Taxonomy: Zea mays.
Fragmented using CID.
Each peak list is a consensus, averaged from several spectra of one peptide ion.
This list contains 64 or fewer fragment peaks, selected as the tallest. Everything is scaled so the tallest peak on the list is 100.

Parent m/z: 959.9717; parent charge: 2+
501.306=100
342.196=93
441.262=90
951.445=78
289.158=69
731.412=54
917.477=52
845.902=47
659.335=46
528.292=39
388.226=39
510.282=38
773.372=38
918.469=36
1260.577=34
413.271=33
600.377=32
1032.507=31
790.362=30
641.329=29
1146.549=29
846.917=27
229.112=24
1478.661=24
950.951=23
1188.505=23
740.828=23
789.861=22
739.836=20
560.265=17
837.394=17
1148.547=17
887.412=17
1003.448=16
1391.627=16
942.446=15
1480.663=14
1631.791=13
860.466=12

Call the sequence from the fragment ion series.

For the precursor at m/z 959.9717 in charge state 2+, the neutral mass is 1917.929 Da.

y ions in order from the C-terminus, measured from water plus a proton (19.018):
y? 289.158: +270.140 = a gap consistent with N + R
y? 388.226: +99.068 = V
y? 501.306: +113.080 = L/I
y? 600.377: +99.071 = V
y? 731.412: +131.035 = M
y? 860.466: +129.054 = E
y? 917.477: +57.011 = G
y? 1032.507: +115.030 = D
y? 1146.549: +114.042 = N
y? 1260.577: +114.028 = N
y? 1391.627: +131.050 = M
y? 1478.661: +87.034 = S
Beyond the last y ion, up to the whole peptide (MH+): 440.28 = an unread stretch

b series, reading in from the N-terminus, initial value a proton (1.007):
b2 229.112: +228.105 = a gap consistent with D + L/I, or E + V, or M + P, or N + N
b3 342.196: +113.084 = L/I
b4 441.262: +99.066 = V
b5 528.292: +87.030 = S
b6 659.335: +131.043 = M
b7 773.372: +114.037 = N
b8 887.412: +114.040 = N
b? 1188.505: +301.093 = a gap consistent with D + W

Combined: [gap 228.105]LVSMNNDGEMVLV[gap 270.140]. These steps give only the mass of each gap. L is written for L/I.

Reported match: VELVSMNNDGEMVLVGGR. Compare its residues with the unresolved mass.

Gap 228.105 -> VE (228.111)
Gap 270.140 -> GGR (270.144)
Its calculated mass is 1917.929 Da, and the precursor gives 1917.929.

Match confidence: high
Fragment ions: y3 = 289.158; y4 = 388.226; y5 = 501.306; y6 = 600.377; y7 = 731.412; y8 = 860.466; y9 = 917.477; y10 = 1032.507; y11 = 1146.549; y12 = 1260.577; y13 = 1391.627; y14 = 1478.661; y14^2 = 739.836; y16^2 = 845.902; b2 = 229.112; b3 = 342.196; b4 = 441.262; b5 = 528.292; b6 = 659.335; b7 = 773.372; b8 = 887.412; b11 = 1188.505; y16-NH3^2 = 837.394; b5-H2O = 510.282; b6-H2O = 641.329; a4 = 413.271; precursor-H2O^2 = 950.951; precursor-NH3^2 = 951.445; y9 M+1 = 918.469